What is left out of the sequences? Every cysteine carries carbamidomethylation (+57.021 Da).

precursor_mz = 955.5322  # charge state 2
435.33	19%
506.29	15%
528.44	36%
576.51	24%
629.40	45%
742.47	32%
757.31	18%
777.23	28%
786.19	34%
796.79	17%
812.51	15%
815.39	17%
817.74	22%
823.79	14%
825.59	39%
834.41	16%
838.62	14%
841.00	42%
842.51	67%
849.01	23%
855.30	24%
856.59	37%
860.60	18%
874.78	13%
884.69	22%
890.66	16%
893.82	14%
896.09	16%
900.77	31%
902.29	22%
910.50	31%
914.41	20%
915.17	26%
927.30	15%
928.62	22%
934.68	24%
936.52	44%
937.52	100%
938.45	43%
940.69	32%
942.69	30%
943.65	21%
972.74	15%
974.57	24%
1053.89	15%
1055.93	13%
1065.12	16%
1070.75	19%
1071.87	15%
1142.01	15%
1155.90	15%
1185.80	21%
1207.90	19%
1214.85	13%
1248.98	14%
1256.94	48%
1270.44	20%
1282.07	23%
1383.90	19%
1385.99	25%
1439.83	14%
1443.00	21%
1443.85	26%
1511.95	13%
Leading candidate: LLLQGEADQSLLTFIDK(+6)
Certainty: confident, 99%
Lower-ranked matches: none in contention
Formula: C80[13C]6H142N20O28 | Monoisotopic mass: 1909.0504 Da | Intensity explained: 28% | Backbone bonds with an ion: 11 of 16 | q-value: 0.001
Ions assigned:
435.33	19% ?
506.29	15% ?
528.44	36% y4
576.51	24% ?
629.40	45% y5
742.47	32% y6
757.31	18% ?
777.23	28% ?
786.19	34% y14^2
796.79	17% ?
812.51	15% ?
815.39	17% ?
817.74	22% ?
823.79	14% ?
825.59	39% ?
834.41	16% ?
838.62	14% y7-NH3
841.00	42% ?
842.51	67% y15^2
849.01	23% ?
855.30	24% ?
856.59	37% ?
860.60	18% ?
874.78	13% ?
884.69	22% ?
890.66	16% ?
893.82	14% ?
896.09	16% ?
900.77	31% ?
902.29	22% ?
910.50	31% ?
914.41	20% ?
915.17	26% ?
927.30	15% ?
928.62	22% ?
934.68	24% ?
936.52	44% ?
937.52	100% ?
938.45	43% ?
940.69	32% ?
942.69	30% y8
943.65	21% y8 iso1
972.74	15% ?
974.57	24% ?
1053.89	15% ?
1055.93	13% ?
1065.12	16% ?
1070.75	19% y9
1071.87	15% y9 iso1
1142.01	15% ?
1155.90	15% ?
1185.80	21% y10
1207.90	19% ?
1214.85	13% ?
1248.98	14% ?
1256.94	48% y11
1270.44	20% ?
1282.07	23% ?
1383.90	19% ?
1385.99	25% y12
1439.83	14% ?
1443.00	21% y13
1443.85	26% ?
1511.95	13% b14-H2O

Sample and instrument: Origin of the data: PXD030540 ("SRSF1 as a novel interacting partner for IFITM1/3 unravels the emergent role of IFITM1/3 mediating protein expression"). In terms of species, the sample is from Homo sapiens. Experimental condition: strain: SiHa; material: cell lysate streptavidin pull-down eluate; time: 24 h after transfection; extract: streptavidin affinity purification; silac mix: SBP-IFITM1 pull-down vs SBP-empty vector pull-down. Digest: trypsin. Recorded with CID fragmentation (instrument: LTQ Orbitrap Elite). Fragment tolerance: 0.5 m/z.